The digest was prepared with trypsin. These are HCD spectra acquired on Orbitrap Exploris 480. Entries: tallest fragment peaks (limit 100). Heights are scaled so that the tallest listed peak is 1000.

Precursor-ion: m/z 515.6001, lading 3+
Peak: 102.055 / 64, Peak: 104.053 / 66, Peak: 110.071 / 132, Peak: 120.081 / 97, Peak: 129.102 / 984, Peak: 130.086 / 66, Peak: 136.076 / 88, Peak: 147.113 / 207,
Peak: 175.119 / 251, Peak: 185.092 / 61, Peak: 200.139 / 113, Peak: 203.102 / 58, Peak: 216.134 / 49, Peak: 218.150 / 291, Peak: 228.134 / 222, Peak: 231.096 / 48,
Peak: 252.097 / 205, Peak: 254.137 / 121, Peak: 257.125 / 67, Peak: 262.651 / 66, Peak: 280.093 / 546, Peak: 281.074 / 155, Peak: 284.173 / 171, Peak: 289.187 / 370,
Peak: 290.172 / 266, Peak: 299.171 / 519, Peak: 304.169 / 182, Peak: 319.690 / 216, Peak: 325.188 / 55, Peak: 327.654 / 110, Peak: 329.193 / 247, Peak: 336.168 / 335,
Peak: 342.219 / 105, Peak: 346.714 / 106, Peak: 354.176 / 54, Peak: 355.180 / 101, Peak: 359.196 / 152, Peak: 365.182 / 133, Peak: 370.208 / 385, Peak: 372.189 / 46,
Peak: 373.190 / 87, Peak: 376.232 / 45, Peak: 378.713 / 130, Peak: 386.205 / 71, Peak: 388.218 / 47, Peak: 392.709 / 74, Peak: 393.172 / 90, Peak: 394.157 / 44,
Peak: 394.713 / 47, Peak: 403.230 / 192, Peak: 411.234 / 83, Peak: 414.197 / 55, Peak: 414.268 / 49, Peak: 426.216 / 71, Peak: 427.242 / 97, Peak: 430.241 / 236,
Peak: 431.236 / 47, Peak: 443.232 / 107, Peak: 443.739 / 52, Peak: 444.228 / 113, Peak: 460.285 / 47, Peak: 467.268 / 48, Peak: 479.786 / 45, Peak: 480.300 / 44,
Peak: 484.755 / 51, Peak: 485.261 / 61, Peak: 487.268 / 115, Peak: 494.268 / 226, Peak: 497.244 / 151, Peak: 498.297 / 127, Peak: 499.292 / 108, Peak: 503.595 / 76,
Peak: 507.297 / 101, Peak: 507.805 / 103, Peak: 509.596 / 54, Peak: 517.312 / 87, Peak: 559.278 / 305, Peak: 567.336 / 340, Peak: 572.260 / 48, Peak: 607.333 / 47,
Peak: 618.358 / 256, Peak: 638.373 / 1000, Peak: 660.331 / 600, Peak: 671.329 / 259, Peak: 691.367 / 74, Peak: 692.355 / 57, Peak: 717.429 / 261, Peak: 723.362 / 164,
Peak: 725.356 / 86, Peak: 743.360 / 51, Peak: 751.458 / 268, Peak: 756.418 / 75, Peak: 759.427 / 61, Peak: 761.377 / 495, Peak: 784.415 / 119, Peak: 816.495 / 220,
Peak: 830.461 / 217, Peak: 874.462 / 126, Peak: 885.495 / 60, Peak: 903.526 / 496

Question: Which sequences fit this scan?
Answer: VGRNPM[+15.9949]ITTEAPSR
Chance of being right: 99%

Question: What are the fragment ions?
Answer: 129.102 is a2 | 660.331 is y6 | 761.377 is y7 | 336.168 is b6²⁺ | 559.278 is y5 | 671.329 is b6 | 175.119 is y1 | 430.241 is y4 | 494.268 is prec-CH4SO³⁺ | 723.362 is y13²⁺ | 874.462 is y8 | 254.137 is b5-NH3²⁺ | 784.415 is b7 | 327.654 is b6-NH3²⁺ | 443.232 is b8²⁺ | 427.242 is b4 | 756.418 is a7 | 691.367 is y13-CH4SO²⁺ | 392.709 is b7²⁺ | 262.651 is b5²⁺ | 104.053 is imm(M) | 102.055 is imm(E) | 485.261 is b9-H2O²⁺ isotope | 509.596 is prec-H2O³⁺ | 484.755 is b9-H2O²⁺ | 743.360 is y7-H2O | 607.333 is b6-CH4SO | 372.189 is y7-H2O²⁺

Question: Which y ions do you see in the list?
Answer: y1, y4, y5, y6, y7, y8 and y13.

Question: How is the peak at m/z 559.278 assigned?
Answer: The annotation at m/z 559.278 is y5, which stands for the last 5 residues (EAPSR), charge 1+.